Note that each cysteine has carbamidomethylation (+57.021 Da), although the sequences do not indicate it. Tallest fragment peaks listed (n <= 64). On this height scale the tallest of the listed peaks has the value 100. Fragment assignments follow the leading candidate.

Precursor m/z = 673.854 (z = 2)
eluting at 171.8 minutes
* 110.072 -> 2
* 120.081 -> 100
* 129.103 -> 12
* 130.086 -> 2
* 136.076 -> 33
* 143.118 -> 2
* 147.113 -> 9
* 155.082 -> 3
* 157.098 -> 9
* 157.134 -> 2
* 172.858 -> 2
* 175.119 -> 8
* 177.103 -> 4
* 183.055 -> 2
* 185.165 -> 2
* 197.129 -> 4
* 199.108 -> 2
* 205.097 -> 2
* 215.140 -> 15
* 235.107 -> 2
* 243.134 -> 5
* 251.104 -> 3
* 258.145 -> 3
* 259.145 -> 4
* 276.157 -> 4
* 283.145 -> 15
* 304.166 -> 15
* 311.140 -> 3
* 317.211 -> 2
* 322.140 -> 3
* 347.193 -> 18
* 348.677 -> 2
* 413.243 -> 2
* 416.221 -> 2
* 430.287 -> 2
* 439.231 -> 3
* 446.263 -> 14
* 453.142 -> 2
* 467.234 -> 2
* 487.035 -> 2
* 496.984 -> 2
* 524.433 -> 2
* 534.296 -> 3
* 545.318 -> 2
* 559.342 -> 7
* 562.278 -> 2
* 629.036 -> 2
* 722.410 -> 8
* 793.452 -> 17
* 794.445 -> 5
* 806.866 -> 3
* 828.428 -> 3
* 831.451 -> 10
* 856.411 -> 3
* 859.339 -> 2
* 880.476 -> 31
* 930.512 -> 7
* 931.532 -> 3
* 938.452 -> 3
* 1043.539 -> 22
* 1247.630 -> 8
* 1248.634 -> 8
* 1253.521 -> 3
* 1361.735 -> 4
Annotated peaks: 147.11 y1 | 276.16 y2 | 347.19 y3 | 446.26 y4 | 559.34 y5 | 722.41 y6 | 793.45 y7 | 880.48 y8 | 1043.54 y9 | 1247.63 y11 | 157.10 b2 | 304.17 b3 | 467.23 b4 | 130.09 y1-NH3 | 258.15 y2-H2O | 129.10 a2 | 177.10 int(GF-CO) | 205.10 int(GF) | 235.11 int(AY) | 251.10 int(YS) | 283.15 int(FY-CO) | 311.14 int(FY) | 322.14 int(YSA) | 413.24 int(LVAE) | 120.08 immonium F | 136.08 immonium Y | 1248.63 y11 isotope
Rank 1: VGFYSAYLVAEK [confident, 99%]
Mods: none | Molecular formula: C65H95N13O18 | Intensity explained: 73% | Measured neutral mass: 1345.693 Da | Order taken from the database: none

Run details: Species: Homo sapiens. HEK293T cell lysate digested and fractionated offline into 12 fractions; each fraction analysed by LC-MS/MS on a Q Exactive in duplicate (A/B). Sample details: strain: HEK293T; material: cells; method: Q Exactive, data-dependent MS/MS. Peptide fragmentation: HCD.